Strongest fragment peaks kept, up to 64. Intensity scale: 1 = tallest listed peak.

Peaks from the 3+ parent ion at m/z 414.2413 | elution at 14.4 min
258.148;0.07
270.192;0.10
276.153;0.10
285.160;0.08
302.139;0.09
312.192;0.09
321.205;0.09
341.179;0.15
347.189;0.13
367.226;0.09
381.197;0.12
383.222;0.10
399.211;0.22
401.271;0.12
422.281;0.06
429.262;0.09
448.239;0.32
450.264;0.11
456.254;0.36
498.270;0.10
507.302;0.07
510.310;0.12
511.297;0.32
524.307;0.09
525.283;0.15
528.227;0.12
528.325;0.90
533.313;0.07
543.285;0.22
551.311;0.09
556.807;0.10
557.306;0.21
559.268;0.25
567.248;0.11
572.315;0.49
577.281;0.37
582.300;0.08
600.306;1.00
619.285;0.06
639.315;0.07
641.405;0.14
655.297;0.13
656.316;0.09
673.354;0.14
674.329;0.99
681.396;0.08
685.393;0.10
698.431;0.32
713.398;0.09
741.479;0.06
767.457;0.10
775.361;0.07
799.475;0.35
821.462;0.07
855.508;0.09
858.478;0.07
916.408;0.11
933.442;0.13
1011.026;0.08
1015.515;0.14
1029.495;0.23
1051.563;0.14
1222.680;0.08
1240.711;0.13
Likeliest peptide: RLEGSGLQRPK
Estimated confidence: 0.99
Monoisotopic mass: 1239.7048 Da
Matched intensity: 42%
Bonds covered: 5 of 10
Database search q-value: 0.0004
Source protein: Protein-glutamine gamma-glutamyltransferase K (TGM1, P22735)
Protein positions: 727-737
Taxon: Homo sapiens
Measured neutral mass: 1239.702 Da
Peptide ends: one end was not made by the enzyme
Order not fixed by the main ion series: R1-L2, E3-G4, Q8-K11
Interpreted peaks: y4 528.325, y5 641.405, y5^2 321.205, y6 698.431, b2 270.192, b4 456.254, b5 543.285, b6 600.306, b7 713.398, y4-H2O 510.310, y4-NH3 511.297, y6-NH3 681.396, y7-H2O 767.457, b5-H2O 525.283, b6-H2O 582.300, a6 572.315, a7 685.393, parent 1240.711

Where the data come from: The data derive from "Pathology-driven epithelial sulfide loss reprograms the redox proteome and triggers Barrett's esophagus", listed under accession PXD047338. The origin of the sample is Homo sapiens. The sample: material: esophageal biopsy. Protein cleavage by trypsin. The peptides were measured on timsTOF Pro 2.